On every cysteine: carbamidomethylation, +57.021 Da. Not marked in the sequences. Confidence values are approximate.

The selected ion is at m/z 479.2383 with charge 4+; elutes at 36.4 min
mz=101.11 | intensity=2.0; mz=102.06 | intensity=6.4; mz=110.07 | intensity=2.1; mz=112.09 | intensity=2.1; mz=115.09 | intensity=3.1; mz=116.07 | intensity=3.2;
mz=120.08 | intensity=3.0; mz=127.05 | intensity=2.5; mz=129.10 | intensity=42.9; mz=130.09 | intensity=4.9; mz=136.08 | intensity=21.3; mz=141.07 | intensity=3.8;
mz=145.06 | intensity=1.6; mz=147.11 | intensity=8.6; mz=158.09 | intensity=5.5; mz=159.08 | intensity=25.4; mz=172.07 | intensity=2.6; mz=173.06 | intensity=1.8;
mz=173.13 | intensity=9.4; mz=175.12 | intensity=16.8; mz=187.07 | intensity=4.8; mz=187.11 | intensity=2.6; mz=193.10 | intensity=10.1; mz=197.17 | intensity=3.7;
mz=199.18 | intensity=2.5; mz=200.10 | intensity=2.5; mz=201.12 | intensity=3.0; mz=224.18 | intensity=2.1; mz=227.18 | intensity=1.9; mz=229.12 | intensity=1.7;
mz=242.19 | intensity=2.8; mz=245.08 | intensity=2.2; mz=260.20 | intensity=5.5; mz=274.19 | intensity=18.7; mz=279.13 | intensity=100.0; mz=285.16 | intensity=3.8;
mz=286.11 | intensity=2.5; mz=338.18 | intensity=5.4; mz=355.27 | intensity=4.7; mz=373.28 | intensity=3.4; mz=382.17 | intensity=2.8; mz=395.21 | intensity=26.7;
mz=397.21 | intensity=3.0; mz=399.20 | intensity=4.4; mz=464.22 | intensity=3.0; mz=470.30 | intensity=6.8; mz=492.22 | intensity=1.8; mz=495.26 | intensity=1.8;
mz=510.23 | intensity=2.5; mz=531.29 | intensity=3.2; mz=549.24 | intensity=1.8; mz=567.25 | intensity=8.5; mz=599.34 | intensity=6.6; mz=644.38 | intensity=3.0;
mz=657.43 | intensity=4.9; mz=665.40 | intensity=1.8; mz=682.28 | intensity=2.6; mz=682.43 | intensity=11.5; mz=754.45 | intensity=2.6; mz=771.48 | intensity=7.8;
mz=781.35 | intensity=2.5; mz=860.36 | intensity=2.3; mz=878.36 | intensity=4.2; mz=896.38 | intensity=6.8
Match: KLLDEAGYKDVDGDGYR
Confidence: almost certain
Monoisotopic mass: 1912.9167 Da
Precursor error: +3.9 ppm
Bonds covered: 12 of 16
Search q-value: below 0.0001
Protein match: Solute-binding protein family 5 domain-containing protein (HMPREF9195_01701, A0AA87NNS8)
Explained peaks:
mz=101.11 | intensity=2.0 | assignment=a1; mz=102.06 | intensity=6.4 | assignment=immonium E; mz=110.07 | intensity=2.1 | assignment=?; mz=112.09 | intensity=2.1 | assignment=immonium R-NH3; mz=115.09 | intensity=3.1 | assignment=?; mz=116.07 | intensity=3.2 | assignment=?;
mz=120.08 | intensity=3.0 | assignment=?; mz=127.05 | intensity=2.5 | assignment=?; mz=129.10 | intensity=42.9 | assignment=?; mz=130.09 | intensity=4.9 | assignment=?; mz=136.08 | intensity=21.3 | assignment=immonium Y; mz=141.07 | intensity=3.8 | assignment=?;
mz=145.06 | intensity=1.6 | assignment=?; mz=147.11 | intensity=8.6 | assignment=?; mz=158.09 | intensity=5.5 | assignment=y1-NH3; mz=159.08 | intensity=25.4 | assignment=?; mz=172.07 | intensity=2.6 | assignment=?; mz=173.06 | intensity=1.8 | assignment=?;
mz=173.13 | intensity=9.4 | assignment=?; mz=175.12 | intensity=16.8 | assignment=y1; mz=187.07 | intensity=4.8 | assignment=?; mz=187.11 | intensity=2.6 | assignment=?; mz=193.10 | intensity=10.1 | assignment=?; mz=197.17 | intensity=3.7 | assignment=?;
mz=199.18 | intensity=2.5 | assignment=?; mz=200.10 | intensity=2.5 | assignment=?; mz=201.12 | intensity=3.0 | assignment=?; mz=224.18 | intensity=2.1 | assignment=b2-H2O; mz=227.18 | intensity=1.9 | assignment=?; mz=229.12 | intensity=1.7 | assignment=?;
mz=242.19 | intensity=2.8 | assignment=b2; mz=245.08 | intensity=2.2 | assignment=?; mz=260.20 | intensity=5.5 | assignment=?; mz=274.19 | intensity=18.7 | assignment=?; mz=279.13 | intensity=100.0 | assignment=?; mz=285.16 | intensity=3.8 | assignment=?;
mz=286.11 | intensity=2.5 | assignment=?; mz=338.18 | intensity=5.4 | assignment=y2; mz=355.27 | intensity=4.7 | assignment=b3; mz=373.28 | intensity=3.4 | assignment=?; mz=382.17 | intensity=2.8 | assignment=y7-H2O^2+; mz=395.21 | intensity=26.7 | assignment=y3;
mz=397.21 | intensity=3.0 | assignment=?; mz=399.20 | intensity=4.4 | assignment=?; mz=464.22 | intensity=3.0 | assignment=internal GYKD; mz=470.30 | intensity=6.8 | assignment=b4; mz=492.22 | intensity=1.8 | assignment=y4-H2O; mz=495.26 | intensity=1.8 | assignment=?;
mz=510.23 | intensity=2.5 | assignment=y4; mz=531.29 | intensity=3.2 | assignment=?; mz=549.24 | intensity=1.8 | assignment=y5-H2O; mz=567.25 | intensity=8.5 | assignment=y5; mz=599.34 | intensity=6.6 | assignment=b5; mz=644.38 | intensity=3.0 | assignment=?;
mz=657.43 | intensity=4.9 | assignment=?; mz=665.40 | intensity=1.8 | assignment=?; mz=682.28 | intensity=2.6 | assignment=y6; mz=682.43 | intensity=11.5 | assignment=?; mz=754.45 | intensity=2.6 | assignment=?; mz=771.48 | intensity=7.8 | assignment=?;
mz=781.35 | intensity=2.5 | assignment=y7; mz=860.36 | intensity=2.3 | assignment=?; mz=878.36 | intensity=4.2 | assignment=y8-H2O; mz=896.38 | intensity=6.8 | assignment=y8

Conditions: Experimental condition: material: cell pellet. Proteins were proteolysed with trypsin. The instrument was Q Exactive.